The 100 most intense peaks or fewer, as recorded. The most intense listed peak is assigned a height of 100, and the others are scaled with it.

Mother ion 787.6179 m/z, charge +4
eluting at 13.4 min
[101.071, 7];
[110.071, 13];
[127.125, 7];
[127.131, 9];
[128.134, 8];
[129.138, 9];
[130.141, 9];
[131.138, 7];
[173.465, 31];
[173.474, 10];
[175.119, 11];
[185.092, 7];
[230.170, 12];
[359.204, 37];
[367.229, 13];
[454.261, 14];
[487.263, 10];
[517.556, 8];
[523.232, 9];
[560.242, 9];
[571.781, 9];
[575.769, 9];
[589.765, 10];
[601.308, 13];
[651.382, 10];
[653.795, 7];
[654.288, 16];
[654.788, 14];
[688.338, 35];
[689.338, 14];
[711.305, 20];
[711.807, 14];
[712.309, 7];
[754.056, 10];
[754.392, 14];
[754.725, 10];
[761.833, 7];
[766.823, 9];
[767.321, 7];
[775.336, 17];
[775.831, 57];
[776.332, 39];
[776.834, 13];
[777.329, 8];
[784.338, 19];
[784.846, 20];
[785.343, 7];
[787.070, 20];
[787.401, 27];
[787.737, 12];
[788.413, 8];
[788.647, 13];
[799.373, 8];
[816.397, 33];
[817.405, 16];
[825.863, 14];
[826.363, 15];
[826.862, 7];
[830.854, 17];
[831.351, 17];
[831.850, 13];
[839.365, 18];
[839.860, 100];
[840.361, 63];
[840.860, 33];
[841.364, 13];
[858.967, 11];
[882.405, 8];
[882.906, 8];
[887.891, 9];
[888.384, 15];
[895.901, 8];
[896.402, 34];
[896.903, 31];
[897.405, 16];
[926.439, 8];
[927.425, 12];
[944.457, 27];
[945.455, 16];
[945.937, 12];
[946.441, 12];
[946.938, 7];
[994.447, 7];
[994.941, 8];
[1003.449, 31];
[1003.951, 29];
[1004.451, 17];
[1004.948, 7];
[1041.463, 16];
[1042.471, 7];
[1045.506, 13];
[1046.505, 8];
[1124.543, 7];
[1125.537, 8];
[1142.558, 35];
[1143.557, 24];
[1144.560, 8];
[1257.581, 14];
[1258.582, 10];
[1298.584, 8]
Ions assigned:
- b12 2+, 839.860
- b12 2+ isotope, 840.361
- b11 2+, 775.831
- b11 2+ isotope, 776.332
- y3, 359.204
- y10, 1142.558
- y6, 688.338
- b13 2+, 896.402
- y7, 816.397
- b12 2+ 2nd isotope, 840.860
- b15 2+, 1003.449
- b13 2+ isotope, 896.903
- b15 2+ isotope, 1003.951
- y8, 944.457
- y10 isotope, 1143.557
- b10 2+, 711.305
- b12-H2O 2+ isotope, 831.351
- b12-H2O 2+, 830.854
- b15 2+ 2nd isotope, 1004.451
- b9 2+, 654.288
- y7 isotope, 817.405
- b13 2+ 2nd isotope, 897.405
- b7, 1041.463
- y8 isotope, 945.455
- b2, 454.261
- y11, 1257.581
- b9 2+ isotope, 654.788
- b10 2+ isotope, 711.807
- y6 isotope, 689.338
- b11 2+ 2nd isotope, 776.834
- b12-H2O 2+ 2nd isotope, 831.850
- imm H, 110.071
- b12 2+ 3rd isotope, 841.364
- b1, 367.229
- y5, 601.308
- y9, 1045.506
- b14 2+, 945.937
- y8-NH3, 927.425
- b14 2+ isotope, 946.441
- whole tag, 230.170
- y1, 175.119
- y4, 487.263
- b8 2+, 589.765
- y11 isotope, 1258.582
- reporter ion, 130.141
- reporter ion, 129.138
- b11-H2O 2+, 766.823
- y10 2+, 571.781
- b12 3+, 560.242
- reporter ion, 127.131
- b13-NH3 2+, 887.891
- y10-NH3, 1125.537
- y7-NH3, 799.373
- b11 2+ 3rd isotope, 777.329
- y9 isotope, 1046.505
- b6, 926.439
- y10 2nd isotope, 1144.560
- reporter ion, 128.134
- b15-H2O 2+ isotope, 994.941
- b11 3+, 517.556
- imm Q, 101.071
- b15 2+ 3rd isotope, 1004.948
- reporter ion, 131.138
- b14 2+ 2nd isotope, 946.938
- internal SP, 185.092
- b10 2+ 2nd isotope, 712.309
- b15-H2O 2+, 994.447
- b11-H2O 2+ isotope, 767.321
- b7 isotope, 1042.471
- reporter ion, 127.125
- y10-H2O, 1124.543
Top candidate: [+229.1629]-HSPC[+57.0215]SQN[+0.9840]HENEQLVDPTQQSNQPSR - 0.95
Modified residues: a TMT 6/10/11-plex tag on the N-terminus, carbamidomethylation on C4 and deamidation on N7
Molecular formula: C124[13C]4H200N41[15N]O49S
Theoretical neutral mass: 3146.4275 Da
Share of listed intensity explained: 77%
Source protein: Major facilitator superfamily (MFS) profile domain-containing protein (CTHT_0011830, G0S0Z9)
Location: 236-260
Protein's organism: Chaetomium thermophilum
Residues the ladder does not order: P3-Q6, P23-S24

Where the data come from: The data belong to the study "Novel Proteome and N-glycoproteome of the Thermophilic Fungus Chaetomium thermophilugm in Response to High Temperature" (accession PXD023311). The sample was taken from Thermochaetoides thermophila. Experimental condition: strain: CGMCC 3.17990; material: mycelium; medium: CCM medium; time: 3 days growth; temperature: 30, 50 and 55 °C mixed in one TMT set; fraction: 3. Digestion enzyme: trypsin. Measured on Q Exactive Plus (HCD).